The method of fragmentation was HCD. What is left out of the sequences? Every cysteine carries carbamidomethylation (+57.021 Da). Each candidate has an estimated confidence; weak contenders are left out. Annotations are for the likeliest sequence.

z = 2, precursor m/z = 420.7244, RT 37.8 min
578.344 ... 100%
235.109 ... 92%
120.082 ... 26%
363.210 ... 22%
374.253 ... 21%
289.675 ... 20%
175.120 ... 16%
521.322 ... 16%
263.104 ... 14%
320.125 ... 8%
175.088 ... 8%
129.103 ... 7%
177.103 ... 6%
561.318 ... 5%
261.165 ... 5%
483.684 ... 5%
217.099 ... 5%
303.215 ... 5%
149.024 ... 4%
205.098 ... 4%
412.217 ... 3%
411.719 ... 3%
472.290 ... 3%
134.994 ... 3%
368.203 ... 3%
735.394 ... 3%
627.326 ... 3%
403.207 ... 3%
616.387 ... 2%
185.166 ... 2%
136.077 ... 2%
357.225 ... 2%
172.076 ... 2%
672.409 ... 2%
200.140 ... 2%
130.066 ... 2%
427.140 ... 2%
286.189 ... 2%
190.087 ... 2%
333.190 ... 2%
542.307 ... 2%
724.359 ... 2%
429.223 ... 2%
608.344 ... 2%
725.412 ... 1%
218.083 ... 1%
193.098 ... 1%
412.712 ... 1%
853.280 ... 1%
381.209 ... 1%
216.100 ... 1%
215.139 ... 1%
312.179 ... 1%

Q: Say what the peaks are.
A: 175.120 -> y(1) +R; 303.215 -> y(2) +K; 374.253 -> y(3) +A; 521.322 -> y(4) +F; 261.165 -> y(4)++; 578.344 -> y(5) +G; 289.675 -> y(5)++; 725.412 -> y(6) +F; 363.210 -> y(6)++; 263.104 -> b(2) +DF; 320.125 -> b(3) +G; 286.189 -> y(2)-NH3; 357.225 -> y(3)-NH3; 561.318 -> y(5)-NH3; 235.109 -> a(2); 411.719 -> p-H2O++; 177.103 -> internal FG-CO; 200.140 -> internal AK; 205.098 -> internal FG; 120.082 -> imm(F); 412.217 -> p-H2O++ 13C

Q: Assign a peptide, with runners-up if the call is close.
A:
- DFGFAKR | 0.99

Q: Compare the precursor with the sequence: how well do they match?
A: Computed m/z 420.7218, giving +6.3 ppm error.

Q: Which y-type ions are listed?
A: y1, y2, y3, y4, y5 and y6.

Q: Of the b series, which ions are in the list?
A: b2 and b3.

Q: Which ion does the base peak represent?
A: m/z 578.344, ion y(5), the last 5 residues (GFAKR), charge 1+.